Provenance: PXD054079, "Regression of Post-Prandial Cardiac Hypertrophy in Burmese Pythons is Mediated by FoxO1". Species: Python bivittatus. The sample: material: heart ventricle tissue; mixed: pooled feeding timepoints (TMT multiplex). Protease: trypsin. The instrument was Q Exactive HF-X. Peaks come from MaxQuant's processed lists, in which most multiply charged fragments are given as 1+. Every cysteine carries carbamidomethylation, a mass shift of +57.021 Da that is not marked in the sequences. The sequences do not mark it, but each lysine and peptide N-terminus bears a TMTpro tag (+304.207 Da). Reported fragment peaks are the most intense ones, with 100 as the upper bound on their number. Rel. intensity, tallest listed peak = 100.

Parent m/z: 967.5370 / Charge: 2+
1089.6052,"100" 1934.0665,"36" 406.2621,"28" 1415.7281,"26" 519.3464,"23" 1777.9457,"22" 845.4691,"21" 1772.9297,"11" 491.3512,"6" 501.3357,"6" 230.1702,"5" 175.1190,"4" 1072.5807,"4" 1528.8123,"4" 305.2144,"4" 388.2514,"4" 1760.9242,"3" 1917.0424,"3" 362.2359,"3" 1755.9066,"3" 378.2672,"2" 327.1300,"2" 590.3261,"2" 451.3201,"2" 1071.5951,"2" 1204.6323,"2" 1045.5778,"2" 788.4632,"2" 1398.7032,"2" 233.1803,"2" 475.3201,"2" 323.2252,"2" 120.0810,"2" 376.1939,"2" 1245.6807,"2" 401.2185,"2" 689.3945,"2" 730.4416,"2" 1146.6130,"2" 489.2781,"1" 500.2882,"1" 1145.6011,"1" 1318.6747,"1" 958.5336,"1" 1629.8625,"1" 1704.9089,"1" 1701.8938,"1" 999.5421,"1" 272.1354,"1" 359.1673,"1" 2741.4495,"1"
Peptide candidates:
1) TIPNDPGFVVTLSNR | 99%
Mods: only the fixed ones
Precursor error: +0.0 ppm
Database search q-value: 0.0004
Protein: Ubiquitin carboxyl-terminal hydrolase 7 (USP7, A0A9F3W0C3)
Precursor neutral mass: 1933.059 Da
Order taken from the database: P6-G7, S13-N14
Annotated peaks:
120.0810 immonium F
175.1190 y1
272.1354 y2-NH3
305.2144 intact tag
327.1300 int PND
359.1673 y3-NH3
376.1939 y3
378.2672 a1
401.2185 int PGFV
406.2621 b1
489.2781 y4
491.3512 a2
500.2882 int PGFVV
501.3357 b2-H2O
519.3464 b2
590.3261 y5
689.3945 y6
730.4416 b4
788.4632 y7
845.4691 b5
958.5336 parent-H2O^2
999.5421 b7
1071.5951 y10-H2O
1072.5807 y10-NH3
1089.6052 y10
1146.6130 b8
1204.6323 y11
1245.6807 b9
1318.6747 y12
1398.7032 y13-NH3
1415.7281 y13
1528.8123 y14
1934.0665 parent